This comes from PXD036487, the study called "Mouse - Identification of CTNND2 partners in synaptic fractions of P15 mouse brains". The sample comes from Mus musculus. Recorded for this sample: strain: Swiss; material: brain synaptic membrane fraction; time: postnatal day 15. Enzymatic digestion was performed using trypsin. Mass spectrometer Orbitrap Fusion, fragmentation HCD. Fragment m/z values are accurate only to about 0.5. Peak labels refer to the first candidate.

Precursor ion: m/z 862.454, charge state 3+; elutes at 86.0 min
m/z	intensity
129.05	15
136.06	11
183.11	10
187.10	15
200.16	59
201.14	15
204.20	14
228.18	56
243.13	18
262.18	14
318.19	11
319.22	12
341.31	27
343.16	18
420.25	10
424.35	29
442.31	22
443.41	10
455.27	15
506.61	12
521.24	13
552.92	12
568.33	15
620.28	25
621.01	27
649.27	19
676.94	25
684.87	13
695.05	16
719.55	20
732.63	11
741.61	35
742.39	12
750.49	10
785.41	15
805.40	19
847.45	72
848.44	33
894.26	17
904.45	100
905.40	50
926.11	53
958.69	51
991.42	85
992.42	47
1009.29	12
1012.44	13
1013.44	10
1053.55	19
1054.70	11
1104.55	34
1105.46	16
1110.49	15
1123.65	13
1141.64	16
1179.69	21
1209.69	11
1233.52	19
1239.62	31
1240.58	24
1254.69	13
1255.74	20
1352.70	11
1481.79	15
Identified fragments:
- 204.20: y2
- 319.22: y3
- 420.25: y4
- 521.24: y5
- 649.27: y7
- 750.49: y8
- 847.45: y9
- 424.35: y9^2
- 904.45: y10
- 991.42: y11
- 1104.55: y12
- 552.92: y12^2
- 1233.52: y13
- 1179.69: y23^2
- 228.18: b2
- 341.31: b3
- 455.27: b4
- 568.33: b5
- 1053.55: b9
- 1110.49: b10
- 1239.62: b11
- 620.28: b11^2
- 1352.70: b12
- 676.94: b12^2
- 1481.79: b13
- 741.61: b13^2
- 129.05: y1-H2O
- 187.10: y2-NH3
- 732.63: b13-H2O^2
- 200.16: a2
- 848.44: y9+i
- 905.40: y10+i
- 992.42: y11+i
- 1054.70: b9+i
- 1105.46: y12+i
- 1240.58: b11+i
Possible peptides:
1. NILNIEKDLGELELSGPTGATTDGK: 90%
PTMs: none
Monoisotopic mass: 2584.3232 Da
Bonds covered: 18 of 24
Taxon: Mus musculus
Neutral mass: 2584.340 Da
Order not shown by the fragments: N1-I2, E6-L9, G19-A20, G24-K25